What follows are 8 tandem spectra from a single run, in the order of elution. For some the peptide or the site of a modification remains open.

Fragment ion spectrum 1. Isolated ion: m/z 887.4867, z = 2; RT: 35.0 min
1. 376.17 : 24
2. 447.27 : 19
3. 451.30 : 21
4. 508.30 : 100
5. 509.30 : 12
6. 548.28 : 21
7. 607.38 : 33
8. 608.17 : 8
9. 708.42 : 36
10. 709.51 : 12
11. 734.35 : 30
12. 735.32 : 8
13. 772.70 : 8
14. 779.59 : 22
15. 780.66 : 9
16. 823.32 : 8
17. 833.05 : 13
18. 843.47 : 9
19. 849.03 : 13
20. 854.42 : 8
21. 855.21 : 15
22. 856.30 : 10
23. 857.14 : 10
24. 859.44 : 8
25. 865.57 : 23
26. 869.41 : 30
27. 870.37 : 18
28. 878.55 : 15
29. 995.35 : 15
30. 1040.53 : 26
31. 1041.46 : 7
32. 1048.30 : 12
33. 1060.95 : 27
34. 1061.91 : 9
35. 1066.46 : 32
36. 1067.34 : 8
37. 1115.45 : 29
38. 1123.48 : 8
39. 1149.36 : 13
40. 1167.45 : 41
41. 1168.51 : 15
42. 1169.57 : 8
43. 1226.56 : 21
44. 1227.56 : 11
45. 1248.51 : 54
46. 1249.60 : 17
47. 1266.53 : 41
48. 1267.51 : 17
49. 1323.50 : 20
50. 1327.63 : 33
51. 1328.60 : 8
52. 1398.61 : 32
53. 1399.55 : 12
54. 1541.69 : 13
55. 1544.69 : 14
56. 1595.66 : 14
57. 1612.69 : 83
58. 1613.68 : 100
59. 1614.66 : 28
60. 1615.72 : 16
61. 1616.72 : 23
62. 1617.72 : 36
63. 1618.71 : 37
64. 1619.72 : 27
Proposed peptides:
1. [TMTpro]-AATGEC[Carbamidomethyl]TATVGK[TMTpro] | 99%
Annotated peaks:
- 508.30: y2
- 1248.51: b10-H2O
- 1266.53: b10
- 1167.45: b9
- 708.42: y4
- 607.38: y3
- 1327.63: y10
- 1398.61: y11
- 1066.46: b8
- 734.35: b5
- 1040.53: y7
- 376.17: b1
- 779.59: y5
- 1226.56: y9
- 548.28: b3
- 451.30: y1
- 1323.50: b11
- 447.27: b2
- 1267.51: b10 M+1
- 1249.60: b10-H2O M+1
- 1168.51: b9 M+1
- 995.35: b7
- 878.55: precursor-H2O^2
- 1399.55: y11 M+1
- 509.30: y2 M+1
- 709.51: y4 M+1
- 1227.56: y9 M+1
- 780.66: y5 M+1
- 1169.57: y8
- 735.32: b5 M+1
- 1067.34: b8 M+1
- 1328.60: y10 M+1
- 1041.46: y7 M+1

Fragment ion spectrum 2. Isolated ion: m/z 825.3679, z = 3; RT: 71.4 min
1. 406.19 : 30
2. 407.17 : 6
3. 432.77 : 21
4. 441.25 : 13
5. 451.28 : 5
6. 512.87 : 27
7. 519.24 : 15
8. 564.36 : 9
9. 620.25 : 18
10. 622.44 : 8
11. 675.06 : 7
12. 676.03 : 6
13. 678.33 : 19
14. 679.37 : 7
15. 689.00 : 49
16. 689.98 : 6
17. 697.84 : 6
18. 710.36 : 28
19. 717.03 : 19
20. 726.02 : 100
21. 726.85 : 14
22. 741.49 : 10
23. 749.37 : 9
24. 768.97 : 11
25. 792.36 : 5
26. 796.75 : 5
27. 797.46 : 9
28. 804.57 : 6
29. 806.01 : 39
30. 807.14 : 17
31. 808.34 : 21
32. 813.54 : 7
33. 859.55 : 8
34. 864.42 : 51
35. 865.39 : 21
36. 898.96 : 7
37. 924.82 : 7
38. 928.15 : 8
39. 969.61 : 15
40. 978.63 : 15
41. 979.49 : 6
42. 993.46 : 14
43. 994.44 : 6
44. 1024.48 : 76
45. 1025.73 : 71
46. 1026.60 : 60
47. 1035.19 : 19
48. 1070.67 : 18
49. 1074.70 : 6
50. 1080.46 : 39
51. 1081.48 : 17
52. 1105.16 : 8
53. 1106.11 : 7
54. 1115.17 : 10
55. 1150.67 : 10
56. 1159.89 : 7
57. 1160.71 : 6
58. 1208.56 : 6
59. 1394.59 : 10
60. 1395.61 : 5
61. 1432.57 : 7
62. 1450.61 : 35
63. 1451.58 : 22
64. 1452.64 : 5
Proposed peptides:
1. [TMTpro]-MQNWC[Carbamidomethyl]PSWSEDETLC[Carbamidomethyl]AR | 99%
Annotated peaks:
- 726.02: y12^2
- 1024.48: b5
- 864.42: y7 or b4
- 689.00: b8-H2O^2
- 1080.46: y9
- 806.01: y13^2 or b10^2
- 1450.61: y12
- 406.19: y3
- 512.87: b5^2
- 1451.58: y12 M+1
- 432.77: y7^2 or b4^2
- 717.03: y12-H2O^2
- 678.33: b3
- 1035.19: b14^2
- 620.25: y5
- 1081.48: y9 M+1
- 978.63: b13^2
- 519.24: y4
- 969.61: b13-H2O^2
- 993.46: y8
- 1115.17: b15^2
- 1150.67: b16^2
- 741.49: b9^2
- 1394.59: b8
- 749.37: y6
- 564.36: b2
- 928.15: b12^2
- 898.96: y14^2
- 679.37: b3 M+1
- 1432.57: y12-H2O
- 697.84: b8^2
- 994.44: y8 M+1
- 407.17: y3 M+1
- 1208.56: b7
- 1395.61: b8 M+1

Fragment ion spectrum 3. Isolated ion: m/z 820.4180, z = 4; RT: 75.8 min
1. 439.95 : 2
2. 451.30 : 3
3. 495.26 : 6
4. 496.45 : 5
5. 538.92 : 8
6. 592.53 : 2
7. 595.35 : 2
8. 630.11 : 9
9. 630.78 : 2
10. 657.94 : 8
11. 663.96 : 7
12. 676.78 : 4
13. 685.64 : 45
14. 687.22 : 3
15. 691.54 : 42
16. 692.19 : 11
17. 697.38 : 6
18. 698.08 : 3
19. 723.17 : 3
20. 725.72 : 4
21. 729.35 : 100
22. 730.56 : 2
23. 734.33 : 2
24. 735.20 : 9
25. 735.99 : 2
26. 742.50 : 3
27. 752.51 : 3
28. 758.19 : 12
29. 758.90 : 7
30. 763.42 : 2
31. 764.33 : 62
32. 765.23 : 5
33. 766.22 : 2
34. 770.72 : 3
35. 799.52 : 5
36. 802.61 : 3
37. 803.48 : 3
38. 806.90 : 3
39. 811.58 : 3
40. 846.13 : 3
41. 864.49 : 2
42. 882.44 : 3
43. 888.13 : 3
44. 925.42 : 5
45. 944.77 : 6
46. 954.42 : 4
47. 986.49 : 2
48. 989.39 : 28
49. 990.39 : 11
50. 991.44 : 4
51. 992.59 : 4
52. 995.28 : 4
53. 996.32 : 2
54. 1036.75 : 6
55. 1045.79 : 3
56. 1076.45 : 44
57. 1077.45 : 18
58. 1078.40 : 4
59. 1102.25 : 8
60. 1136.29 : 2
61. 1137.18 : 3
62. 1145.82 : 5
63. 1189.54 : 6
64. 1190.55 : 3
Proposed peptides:
1. [TMTpro]-AHLDHIPDYTPPLLTTISPEQESDER | 99%
Annotated peaks:
- 764.33: b18^3
- 1076.45: y9
- 989.39: y8
- 1077.45: y9 M+1
- 758.19: b18-H2O^3
- 990.39: y8 M+1
- 735.20: b17^3
- 630.11: b14^3
- 657.94: b15-H2O^3
- 1189.54: y10
- 1190.55: y10 M+1
- 763.42: y6

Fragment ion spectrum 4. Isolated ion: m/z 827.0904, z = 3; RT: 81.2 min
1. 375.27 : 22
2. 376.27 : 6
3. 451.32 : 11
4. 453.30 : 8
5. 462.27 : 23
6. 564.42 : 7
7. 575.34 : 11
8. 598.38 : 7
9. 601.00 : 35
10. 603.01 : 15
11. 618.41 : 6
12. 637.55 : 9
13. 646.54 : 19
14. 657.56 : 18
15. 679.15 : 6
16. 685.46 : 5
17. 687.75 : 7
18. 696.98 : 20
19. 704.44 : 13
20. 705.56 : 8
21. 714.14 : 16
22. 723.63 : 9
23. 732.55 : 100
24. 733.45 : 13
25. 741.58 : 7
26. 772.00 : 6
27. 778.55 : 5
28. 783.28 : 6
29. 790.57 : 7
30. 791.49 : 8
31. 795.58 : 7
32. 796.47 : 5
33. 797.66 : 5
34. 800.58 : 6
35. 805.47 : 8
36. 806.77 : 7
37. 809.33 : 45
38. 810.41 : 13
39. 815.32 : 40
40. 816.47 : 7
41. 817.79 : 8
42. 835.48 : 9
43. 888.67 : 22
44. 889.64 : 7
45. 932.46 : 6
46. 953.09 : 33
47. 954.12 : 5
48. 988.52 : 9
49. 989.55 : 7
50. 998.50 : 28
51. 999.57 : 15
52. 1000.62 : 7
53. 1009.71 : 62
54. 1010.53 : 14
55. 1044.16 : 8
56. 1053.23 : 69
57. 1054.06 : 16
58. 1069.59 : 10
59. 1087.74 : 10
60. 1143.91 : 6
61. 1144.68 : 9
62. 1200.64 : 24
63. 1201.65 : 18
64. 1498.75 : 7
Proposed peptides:
1. [TMTpro]-VTITADTSTDTAYMELSSLR | 80%
2. [TMTpro]-VTITADESTSTAYMELSSLR | 10%
Annotated peaks for the leading candidate:
- 732.55: b12-H2O^2
- 1053.23: b17^2
- 1009.71: b16^2
- 953.09: b15^2
- 998.50: y8
- 462.27: y4
- 375.27: y3
- 888.67: b14^2
- 696.98: b11-H2O^2
- 646.54: b10-H2O^2
- 999.57: y8 M+1
- 704.44: y6
- 575.34: y5
- 1069.59: y9
- 1087.74: b18-H2O^2
- 835.48: y7
- 1044.16: b17-H2O^2
- 453.30: b6^2
- 790.57: b5
- 741.58: b12^2
- 618.41: b3

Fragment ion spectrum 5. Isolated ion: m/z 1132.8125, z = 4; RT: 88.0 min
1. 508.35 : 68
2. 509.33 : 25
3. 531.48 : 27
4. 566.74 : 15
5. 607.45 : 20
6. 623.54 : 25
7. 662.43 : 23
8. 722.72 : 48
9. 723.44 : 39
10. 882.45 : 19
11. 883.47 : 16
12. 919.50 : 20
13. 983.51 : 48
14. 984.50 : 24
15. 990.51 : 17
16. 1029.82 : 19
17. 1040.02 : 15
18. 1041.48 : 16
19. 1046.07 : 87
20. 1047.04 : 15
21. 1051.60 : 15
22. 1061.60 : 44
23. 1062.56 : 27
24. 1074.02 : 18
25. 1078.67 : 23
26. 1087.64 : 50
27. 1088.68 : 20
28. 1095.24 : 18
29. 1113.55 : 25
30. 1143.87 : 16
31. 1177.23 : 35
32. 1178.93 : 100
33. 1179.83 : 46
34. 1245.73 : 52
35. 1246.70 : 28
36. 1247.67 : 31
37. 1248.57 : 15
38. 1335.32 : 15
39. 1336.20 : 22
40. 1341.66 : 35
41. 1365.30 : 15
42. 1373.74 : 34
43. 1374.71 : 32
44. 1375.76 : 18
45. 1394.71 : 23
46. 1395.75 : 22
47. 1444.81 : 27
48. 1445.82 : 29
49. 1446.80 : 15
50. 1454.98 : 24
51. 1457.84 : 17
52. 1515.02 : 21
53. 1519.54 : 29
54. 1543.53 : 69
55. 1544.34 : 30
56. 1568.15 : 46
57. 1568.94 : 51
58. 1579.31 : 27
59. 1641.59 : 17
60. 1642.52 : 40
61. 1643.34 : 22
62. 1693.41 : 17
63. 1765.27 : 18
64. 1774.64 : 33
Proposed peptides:
1. [TMTpro]-DLEAADAAALQAGNGEEEILPHC[Carbamidomethyl]NLQVFTYTC[Carbamidomethyl]DVGK[TMTpro] | 90%
Annotated peaks:
- 1178.93: y17^2
- 508.35: y2
- 1245.73: b10
- 983.51: y6
- 1568.15: b27^2
- 1061.60: b8
- 1642.52: y26^2
- 1373.74: b11
- 1374.71: b11 M+1
- 1247.67: y8
- 1246.70: b10 M+1
- 1444.81: b12
- 531.48: b8^2
- 1062.56: b8 M+1
- 509.33: y2 M+1
- 623.54: b10^2
- 984.50: y6 M+1
- 1394.71: y9
- 662.43: b3
- 1395.75: y9 M+1
- 607.45: y3
- 919.50: b6
- 882.45: y5
- 1095.24: y26^3
- 990.51: b7
- 1641.59: b28^2
- 1143.87: b20^2
- 1248.57: y8 M+1

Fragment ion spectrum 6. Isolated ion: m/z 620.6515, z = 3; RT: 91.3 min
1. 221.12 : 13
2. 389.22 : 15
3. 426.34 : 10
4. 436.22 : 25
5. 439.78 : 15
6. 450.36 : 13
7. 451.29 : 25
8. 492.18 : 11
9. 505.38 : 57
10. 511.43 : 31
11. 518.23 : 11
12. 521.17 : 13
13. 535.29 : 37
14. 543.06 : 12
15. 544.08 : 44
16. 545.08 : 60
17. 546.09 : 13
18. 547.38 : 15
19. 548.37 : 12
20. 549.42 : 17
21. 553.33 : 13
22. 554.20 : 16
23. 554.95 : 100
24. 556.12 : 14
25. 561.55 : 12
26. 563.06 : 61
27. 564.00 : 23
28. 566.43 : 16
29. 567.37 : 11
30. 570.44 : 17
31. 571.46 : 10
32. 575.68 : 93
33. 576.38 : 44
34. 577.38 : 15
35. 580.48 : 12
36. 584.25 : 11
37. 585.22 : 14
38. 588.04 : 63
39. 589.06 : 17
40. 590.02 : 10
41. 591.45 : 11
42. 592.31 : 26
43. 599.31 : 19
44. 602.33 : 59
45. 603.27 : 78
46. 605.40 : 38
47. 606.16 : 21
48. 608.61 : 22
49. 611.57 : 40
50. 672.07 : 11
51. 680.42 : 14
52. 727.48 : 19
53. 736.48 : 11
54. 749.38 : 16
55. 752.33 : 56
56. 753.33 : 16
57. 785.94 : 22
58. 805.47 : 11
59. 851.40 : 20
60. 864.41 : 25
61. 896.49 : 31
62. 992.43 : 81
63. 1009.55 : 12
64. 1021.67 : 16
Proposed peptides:
1. [TMTpro]-DFLTDLVM[Oxidation]SEVDR | 90%
Annotated peaks:
- 554.95: b7^2
- 505.38: b6^2
- 752.33: y6
- 605.40: y5
- 896.49: b5
- 785.94: b11^2
- 851.40: y7
- 753.33: y6 M+1
- 389.22: y3
- 680.42: b3
- 1009.55: b6
- 518.23: y4
- 672.07: b9^2
- 736.48: b10^2
- 426.34: y7^2

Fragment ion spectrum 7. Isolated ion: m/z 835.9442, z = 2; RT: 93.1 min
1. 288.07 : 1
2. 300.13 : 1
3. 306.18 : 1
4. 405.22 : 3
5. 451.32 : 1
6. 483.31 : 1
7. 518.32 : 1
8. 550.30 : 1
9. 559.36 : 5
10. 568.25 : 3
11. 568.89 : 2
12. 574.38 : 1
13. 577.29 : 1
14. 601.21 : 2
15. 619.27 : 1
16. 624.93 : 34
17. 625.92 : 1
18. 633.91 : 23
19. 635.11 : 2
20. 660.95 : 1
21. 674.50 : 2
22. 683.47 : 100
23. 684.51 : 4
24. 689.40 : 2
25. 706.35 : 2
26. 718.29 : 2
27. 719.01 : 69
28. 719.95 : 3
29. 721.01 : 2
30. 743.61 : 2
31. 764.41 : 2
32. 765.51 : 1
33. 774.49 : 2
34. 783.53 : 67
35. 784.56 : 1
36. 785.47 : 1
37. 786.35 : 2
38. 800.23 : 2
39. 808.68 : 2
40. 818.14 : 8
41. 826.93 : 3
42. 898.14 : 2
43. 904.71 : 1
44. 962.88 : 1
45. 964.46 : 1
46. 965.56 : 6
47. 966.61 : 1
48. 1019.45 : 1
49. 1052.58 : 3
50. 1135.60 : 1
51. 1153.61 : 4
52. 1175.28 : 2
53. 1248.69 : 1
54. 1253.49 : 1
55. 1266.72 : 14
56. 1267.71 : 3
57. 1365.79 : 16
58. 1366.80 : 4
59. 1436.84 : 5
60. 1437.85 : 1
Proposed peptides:
1. [TMTpro]-IGVDEFSTLVAES | 90%
Annotated peaks:
- 1365.79: b10
- 1266.72: b9
- 965.56: b6
- 1436.84: b11
- 1153.61: b8
- 1366.80: b10 M+1
- 826.93: precursor-H2O^2
- 1052.58: b7
- 1267.71: b9 M+1
- 405.22: y4
- 689.40: b4
- 601.21: y6-H2O
- 306.18: y3
- 1437.85: b11 M+1
- 966.61: b6 M+1
- 518.32: y5

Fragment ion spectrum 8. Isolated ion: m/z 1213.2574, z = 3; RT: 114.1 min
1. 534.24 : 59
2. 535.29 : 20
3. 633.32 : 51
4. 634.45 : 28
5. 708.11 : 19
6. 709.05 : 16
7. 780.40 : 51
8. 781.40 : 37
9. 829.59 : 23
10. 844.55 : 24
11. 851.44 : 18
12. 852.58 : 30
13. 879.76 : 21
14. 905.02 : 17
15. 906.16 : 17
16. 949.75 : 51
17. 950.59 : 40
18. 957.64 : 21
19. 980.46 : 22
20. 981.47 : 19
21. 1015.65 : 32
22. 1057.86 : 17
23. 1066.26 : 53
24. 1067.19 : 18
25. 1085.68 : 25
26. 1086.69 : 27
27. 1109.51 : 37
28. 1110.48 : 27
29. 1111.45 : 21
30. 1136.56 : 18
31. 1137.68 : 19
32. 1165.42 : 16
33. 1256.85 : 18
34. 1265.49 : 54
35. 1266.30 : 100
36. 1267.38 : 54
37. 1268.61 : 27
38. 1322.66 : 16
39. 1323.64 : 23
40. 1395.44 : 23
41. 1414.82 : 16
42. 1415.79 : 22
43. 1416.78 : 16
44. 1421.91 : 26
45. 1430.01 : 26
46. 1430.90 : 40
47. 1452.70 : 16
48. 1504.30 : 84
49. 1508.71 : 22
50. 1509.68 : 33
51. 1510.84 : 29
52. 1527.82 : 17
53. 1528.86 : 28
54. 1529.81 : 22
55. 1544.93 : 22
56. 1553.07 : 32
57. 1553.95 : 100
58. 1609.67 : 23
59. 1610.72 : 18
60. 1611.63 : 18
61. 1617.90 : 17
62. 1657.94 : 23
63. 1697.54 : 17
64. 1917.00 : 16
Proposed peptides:
1. [TMTpro]-FAQENELMFLETSALTGENVEEAFVQC[Carbamidomethyl]AR | 90%
Annotated peaks:
- 534.24: y4
- 1265.49: b20^2
- 949.75: b14-H2O^2
- 780.40: y6 or b4
- 633.32: y5
- 1109.51: y9
- 1509.68: b10-H2O
- 1553.07: b25^2
- 1510.84: b10-H2O M+1
- 634.45: y5 M+1
- 1110.48: y9 M+1
- 1430.01: y25^2 or b23^2
- 1609.67: y14
- 1508.71: y13
- 980.46: y8
- 535.29: y4 M+1
- 1136.56: b7
- 851.44: y7
- 1610.72: y14 M+1
- 1527.82: b10
- 1414.82: b9
- 1322.66: y11

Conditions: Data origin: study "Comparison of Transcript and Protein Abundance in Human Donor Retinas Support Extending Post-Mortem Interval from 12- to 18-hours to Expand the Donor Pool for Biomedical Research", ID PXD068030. The sample is from Homo sapiens. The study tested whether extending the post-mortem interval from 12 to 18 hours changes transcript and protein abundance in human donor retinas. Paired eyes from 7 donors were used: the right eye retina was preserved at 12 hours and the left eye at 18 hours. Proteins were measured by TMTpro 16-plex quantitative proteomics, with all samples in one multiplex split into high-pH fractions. Protease: trypsin. For these measurements the instrument was Orbitrap Eclipse and fragmentation was done by CID. Fragment masses are of low resolution, good to about 0.5 m/z.